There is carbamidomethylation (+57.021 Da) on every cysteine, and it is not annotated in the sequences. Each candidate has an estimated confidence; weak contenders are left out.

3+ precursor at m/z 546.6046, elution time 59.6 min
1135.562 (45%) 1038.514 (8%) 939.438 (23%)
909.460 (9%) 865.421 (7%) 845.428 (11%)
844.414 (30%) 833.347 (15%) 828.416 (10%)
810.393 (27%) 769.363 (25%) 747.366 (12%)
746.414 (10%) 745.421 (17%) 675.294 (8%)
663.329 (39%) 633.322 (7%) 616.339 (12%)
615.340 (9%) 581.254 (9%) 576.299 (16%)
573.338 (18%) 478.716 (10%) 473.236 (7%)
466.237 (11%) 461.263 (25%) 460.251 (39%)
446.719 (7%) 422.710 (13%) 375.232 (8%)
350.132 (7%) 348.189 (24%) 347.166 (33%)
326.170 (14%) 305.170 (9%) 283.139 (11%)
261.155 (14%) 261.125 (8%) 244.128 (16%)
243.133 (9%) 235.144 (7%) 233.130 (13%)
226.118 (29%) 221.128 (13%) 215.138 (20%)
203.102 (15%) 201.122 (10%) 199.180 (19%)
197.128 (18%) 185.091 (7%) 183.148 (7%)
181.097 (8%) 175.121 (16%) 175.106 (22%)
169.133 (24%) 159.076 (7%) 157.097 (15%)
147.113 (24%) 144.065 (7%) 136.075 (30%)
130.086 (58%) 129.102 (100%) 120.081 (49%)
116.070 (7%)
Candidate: TTGDKPVEFSDLSNK
Reliability: 99%
Chemical formula: C70H112N18O27
Monoisotopic mass: 1636.7944 Da
Error: -1.5 ppm
Explained intensity: 48%
Cleavages seen: 11 of 14
Protein match: Tyrosine-protein kinase (MEDL_6393, A0A8S3Q462)
Position in protein: 8-22
Stretches of unproven order: G3-K5
Assigned peaks:
- y1-H2O+, 129.102
- y1-NH3+, 130.086
- Imm-F, 120.081
- y10+, 1135.562
- y6+, 663.329
- y7+, 810.393
- y4+, 461.263
- y3+, 348.189
- y1+, 147.113
- y8+, 939.438
- a2+, 175.106
- y5+, 576.299
- y2-NH3+, 244.128
- b2+, 203.102
- y2+, 261.155
- PVE internal, 326.170
- b8+, 828.416
- PVEFSD internal, 675.294
- y9+, 1038.514
- FSD internal, 350.132
- PVEF internal, 473.236
- b2-H2O+, 185.091

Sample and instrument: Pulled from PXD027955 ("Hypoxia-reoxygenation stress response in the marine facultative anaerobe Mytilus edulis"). Organism(s): Mytilus edulis. Sample details: material: digestive gland mitochondria; extract: phosphoprotein enrichment; treatment: normoxic control. Digestion: trypsin. Instrument | Q Exactive.